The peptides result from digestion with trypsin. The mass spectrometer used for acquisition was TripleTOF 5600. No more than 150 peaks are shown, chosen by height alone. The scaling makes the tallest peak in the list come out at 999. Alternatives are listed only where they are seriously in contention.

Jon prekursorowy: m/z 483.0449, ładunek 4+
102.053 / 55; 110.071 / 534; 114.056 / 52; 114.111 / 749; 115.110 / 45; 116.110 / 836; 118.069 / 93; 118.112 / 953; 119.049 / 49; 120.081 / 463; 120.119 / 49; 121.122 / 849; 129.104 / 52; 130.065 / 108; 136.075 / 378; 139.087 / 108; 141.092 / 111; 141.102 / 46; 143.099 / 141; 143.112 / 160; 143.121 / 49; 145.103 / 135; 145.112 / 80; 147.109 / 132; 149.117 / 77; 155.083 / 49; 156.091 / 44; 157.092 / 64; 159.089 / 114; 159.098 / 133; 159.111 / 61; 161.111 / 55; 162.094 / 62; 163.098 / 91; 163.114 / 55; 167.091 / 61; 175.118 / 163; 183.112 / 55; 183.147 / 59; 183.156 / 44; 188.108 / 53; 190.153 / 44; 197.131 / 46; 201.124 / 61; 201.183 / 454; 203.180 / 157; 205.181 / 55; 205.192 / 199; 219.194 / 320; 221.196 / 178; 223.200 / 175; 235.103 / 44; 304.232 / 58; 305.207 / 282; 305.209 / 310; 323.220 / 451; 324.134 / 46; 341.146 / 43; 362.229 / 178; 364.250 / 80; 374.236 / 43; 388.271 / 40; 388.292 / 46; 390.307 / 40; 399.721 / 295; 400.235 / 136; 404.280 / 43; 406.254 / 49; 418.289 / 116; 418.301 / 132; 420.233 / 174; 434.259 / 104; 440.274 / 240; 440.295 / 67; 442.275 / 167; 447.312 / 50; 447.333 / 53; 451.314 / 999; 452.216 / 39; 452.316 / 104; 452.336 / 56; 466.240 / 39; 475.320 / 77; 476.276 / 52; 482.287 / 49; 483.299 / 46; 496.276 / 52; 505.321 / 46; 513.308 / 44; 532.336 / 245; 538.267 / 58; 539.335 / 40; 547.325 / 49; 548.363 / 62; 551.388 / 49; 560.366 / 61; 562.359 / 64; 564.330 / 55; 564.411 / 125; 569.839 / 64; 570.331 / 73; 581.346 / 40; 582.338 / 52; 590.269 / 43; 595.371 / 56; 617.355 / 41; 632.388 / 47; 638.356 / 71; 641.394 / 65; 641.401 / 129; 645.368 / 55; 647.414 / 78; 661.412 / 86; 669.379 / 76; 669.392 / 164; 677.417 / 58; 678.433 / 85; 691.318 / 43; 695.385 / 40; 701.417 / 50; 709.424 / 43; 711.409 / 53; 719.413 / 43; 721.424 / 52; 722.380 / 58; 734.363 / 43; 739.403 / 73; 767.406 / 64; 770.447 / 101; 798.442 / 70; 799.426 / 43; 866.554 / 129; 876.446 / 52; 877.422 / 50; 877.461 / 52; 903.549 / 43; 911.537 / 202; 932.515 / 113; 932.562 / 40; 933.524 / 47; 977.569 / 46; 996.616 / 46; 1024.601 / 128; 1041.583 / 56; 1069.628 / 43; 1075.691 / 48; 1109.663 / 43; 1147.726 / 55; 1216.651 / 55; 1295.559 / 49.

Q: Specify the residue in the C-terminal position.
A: K (lysine).

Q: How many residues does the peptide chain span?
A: It contains 12 residues.

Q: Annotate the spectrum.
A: 451.314 y1; 564.411 y2; 678.433 y3; 362.229 b1; 475.320 b2; 532.336 b3; 669.392 b4; 798.442 b5; 399.721 b5++; 911.537 b6; 1024.601 b7; 569.839 b8++; 661.412 y3-NH3; 719.413 y10-NH3++; 617.355 b9-H2O++; 447.312 a2; 641.401 a4; 102.053 immonium E; 110.071 immonium H; 305.209 tag ion; 114.111 tag reporter; 115.110 tag reporter; 116.110 tag reporter; 118.112 tag reporter; 120.119 tag reporter; 121.122 tag reporter; 452.316 y1 isotope

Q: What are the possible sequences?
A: [+304.2054]-GIGHEIININLK[+304.2054]
Certainty: secure, 99%

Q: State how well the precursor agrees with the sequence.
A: The calculated value is m/z 483.0490, and the resulting error is -8.5 ppm.

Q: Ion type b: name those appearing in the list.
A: b1, b2, b3, b4, b5, b6, b7 and b8.